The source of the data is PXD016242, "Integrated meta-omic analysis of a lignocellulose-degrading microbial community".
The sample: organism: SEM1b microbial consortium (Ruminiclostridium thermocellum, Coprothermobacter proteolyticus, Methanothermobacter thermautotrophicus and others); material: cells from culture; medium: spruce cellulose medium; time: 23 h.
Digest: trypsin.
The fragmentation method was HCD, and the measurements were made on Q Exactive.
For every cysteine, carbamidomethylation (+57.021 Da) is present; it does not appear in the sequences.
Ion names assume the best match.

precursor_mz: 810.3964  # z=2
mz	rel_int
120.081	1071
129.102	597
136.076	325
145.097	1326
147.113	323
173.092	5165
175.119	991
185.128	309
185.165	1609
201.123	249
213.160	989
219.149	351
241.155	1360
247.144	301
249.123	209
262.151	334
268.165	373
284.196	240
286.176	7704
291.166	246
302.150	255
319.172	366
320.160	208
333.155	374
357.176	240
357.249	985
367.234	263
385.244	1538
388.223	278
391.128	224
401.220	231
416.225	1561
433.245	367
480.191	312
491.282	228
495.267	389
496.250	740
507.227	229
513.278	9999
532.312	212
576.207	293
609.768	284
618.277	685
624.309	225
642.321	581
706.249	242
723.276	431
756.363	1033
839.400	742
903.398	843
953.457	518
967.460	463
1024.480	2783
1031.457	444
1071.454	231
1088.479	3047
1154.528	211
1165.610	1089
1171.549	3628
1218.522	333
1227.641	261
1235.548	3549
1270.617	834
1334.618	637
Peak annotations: imm(F) 120.081 | a2 145.097 | b2 173.092 | y1 175.119 | int AL 185.128 | int LV-CO 185.165 | int LV 213.160 | int VF-CO 219.149 | int VF 247.144 | y2 262.151 | b3-H2O 268.165 | int ALV 284.196 | b3 286.176 | y3-NH3 302.150 | y3 319.172 | int FGQ 333.155 | a4 357.249 | b4-H2O 367.234 | b4 385.244 | int M(ox)NE 391.128 | y4 416.225 | int FGQM(ox) 480.191 | y5-H2O 495.267 | y5-NH3 496.250 | y9-H2O^2 507.227 | y5 513.278 | b5 532.312 | y11-NH3^2 609.768 | y11^2 618.277 | y6-H2O 624.309 | y6 642.321 | y7 756.363 | y8-CH4SO 839.400 | y8 903.398 | y9-CH4SO 967.460 | y10-CH4SO 1024.480 | y9 1031.457 | y10-NH3 1071.454 | y10 1088.479 | y11-CH4SO 1171.549 | y11-NH3 1218.522 | y11 1235.548 | y12-CH4SO 1270.617 | y12 1334.618
Ranking:
  TALVFGQM(ox)NEPPGSR	almost certain, 99%
Elemental formula: C69H110N20O23S
Matched intensity: 88%
Bonds covered: 13 of 14
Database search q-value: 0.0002
Measured neutral mass: 1618.778 Da